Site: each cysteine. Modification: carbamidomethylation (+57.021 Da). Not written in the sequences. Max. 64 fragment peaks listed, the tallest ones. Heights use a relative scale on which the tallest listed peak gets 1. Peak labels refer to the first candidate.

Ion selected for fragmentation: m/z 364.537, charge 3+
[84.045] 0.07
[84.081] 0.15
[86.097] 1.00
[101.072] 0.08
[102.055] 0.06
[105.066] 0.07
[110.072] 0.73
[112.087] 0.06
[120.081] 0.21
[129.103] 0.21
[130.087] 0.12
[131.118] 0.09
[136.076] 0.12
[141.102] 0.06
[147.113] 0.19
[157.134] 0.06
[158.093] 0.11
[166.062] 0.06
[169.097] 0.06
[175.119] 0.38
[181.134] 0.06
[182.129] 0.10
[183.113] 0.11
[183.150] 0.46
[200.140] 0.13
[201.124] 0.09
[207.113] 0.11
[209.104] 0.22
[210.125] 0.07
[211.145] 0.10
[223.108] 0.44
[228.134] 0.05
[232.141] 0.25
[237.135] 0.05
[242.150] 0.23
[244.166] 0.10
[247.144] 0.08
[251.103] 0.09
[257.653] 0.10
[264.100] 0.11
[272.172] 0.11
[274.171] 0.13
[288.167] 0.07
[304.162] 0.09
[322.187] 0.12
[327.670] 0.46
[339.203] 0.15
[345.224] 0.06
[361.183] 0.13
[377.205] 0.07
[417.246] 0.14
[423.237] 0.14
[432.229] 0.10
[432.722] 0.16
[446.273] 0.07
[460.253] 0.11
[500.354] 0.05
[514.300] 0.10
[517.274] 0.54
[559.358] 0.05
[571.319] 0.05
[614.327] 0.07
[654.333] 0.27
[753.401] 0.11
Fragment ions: 175.119 (y1), 232.141 (y2), 361.183 (y3), 460.253 (y4), 517.274 (y5), 654.333 (y6), 327.670 (y6^2), 753.401 (y7), 377.205 (y7^2), 211.145 (b2), 339.203 (b3), 288.167 (b5^2), 158.093 (y1-17), 432.229 (y8-18^2), 432.722 (y8-17^2), 183.150 (a2), 200.140 (int QV-28), 228.134 (int QV), 237.135 (int VH), 242.150 (int IQ), 84.045 (imm E-18), 86.097 (imm L/I), 101.072 (imm Q), 102.055 (imm E), 110.072 (imm H), 112.087 (imm R-17)
Putative IDs:
1. PIQVHGVEGR, 99%
Chemical formula: C47H78N16O14
Monoisotopic mass: 1090.5883 Da
Explained intensity: 58%
Cleavages seen: 8 of 9
Protein's organism: Caenorhabditis elegans
Observed mass: 1090.589 Da
Specificity: one end was not made by the enzyme

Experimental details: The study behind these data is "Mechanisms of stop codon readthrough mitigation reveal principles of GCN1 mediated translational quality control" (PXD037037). Species in the dataset: Caenorhabditis elegans and Homo sapiens. The proteins underwent trypsin digestion. Instrument: Q Exactive HF (fragmentation by HCD).